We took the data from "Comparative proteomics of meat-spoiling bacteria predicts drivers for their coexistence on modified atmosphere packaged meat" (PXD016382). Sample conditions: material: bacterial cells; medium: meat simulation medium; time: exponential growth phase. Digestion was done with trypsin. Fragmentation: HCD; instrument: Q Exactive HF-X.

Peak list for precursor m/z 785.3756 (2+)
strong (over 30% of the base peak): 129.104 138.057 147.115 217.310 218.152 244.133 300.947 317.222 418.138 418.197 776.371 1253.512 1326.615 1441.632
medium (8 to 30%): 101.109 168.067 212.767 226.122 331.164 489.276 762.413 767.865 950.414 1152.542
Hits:
1. KDSSSESSAASSEVAK (confident)
Formula: C61H104N18O30 | Monoisotopic mass: 1568.7166 Da | Share of listed intensity explained: 68% | Bond coverage: 9 of 15 | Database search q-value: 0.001 | Protein match: Extracellular electron transfer flavoprotein PplA (pplA, A0AAW9K6Z1) | Location: 30-45 | Organism: Carnobacterium maltaromaticum | Measured neutral mass: 1568.737 Da | Order taken from the database: S5-S8, S11-E13
Fragment assignments: {"129.104": "y1-H2O", "218.152": "y2", "776.371": "parent-H2O^2+", "147.115": "y1", "244.133": "b2", "1441.632": "y15", "1253.512": "b13", "317.222": "y3", "1326.615": "y14", "418.197": "b4", "950.414": "b10", "331.164": "b3", "1152.542": "y12", "101.109": "a1", "226.122": "b2-H2O", "762.413": "y8"}